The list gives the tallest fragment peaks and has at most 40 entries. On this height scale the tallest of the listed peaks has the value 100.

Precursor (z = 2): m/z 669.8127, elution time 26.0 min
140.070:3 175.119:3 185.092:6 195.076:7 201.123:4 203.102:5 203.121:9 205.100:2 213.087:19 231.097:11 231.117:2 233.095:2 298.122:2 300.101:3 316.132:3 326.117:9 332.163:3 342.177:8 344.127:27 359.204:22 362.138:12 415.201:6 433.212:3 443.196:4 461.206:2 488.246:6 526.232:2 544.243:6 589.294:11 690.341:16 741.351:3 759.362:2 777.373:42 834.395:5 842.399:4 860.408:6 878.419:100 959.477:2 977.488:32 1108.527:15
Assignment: ETMVTSTTEPSR
Est. probability: 0.99
Alternative assignments: none close
Mods: none
Precursor error: -1.8 ppm
Share of listed intensity explained: 90%
Taxon: Homo sapiens
Observed mass: 1337.611 Da
Order not shown by the fragments: E1-T2, P10-S11
Peak labels: y8 = 878.419, y7 = 777.373, y9 = 977.488, b3-H2O = 344.127, y3 = 359.204, b2-H2O = 213.087, y6 = 690.341, y10 = 1108.527, b3 = 362.138, y5 = 589.294, b2 = 231.097, internal MV-CO = 203.121, y3-NH3 = 342.177, b5-H2O = 544.243, y4 = 488.246, internal PS = 185.092, y8-H2O = 860.408, a2 = 203.102, b4-H2O = 443.196, internal VT = 201.123, y1 = 175.119, internal TMV = 332.163, a4 = 433.212, b4 = 461.206, y9-H2O = 959.477, internal TM = 233.095, internal TM-CO = 205.100, y7-H2O = 759.362, internal MV = 231.117

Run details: Sample organism: Homo sapiens. The sample: material: retinal pigment epithelium, organelle-enriched fraction; clinical group: no AMD (Minnesota Grading System stage 1). Digestion: trypsin. Which instrument? Orbitrap Fusion Lumos.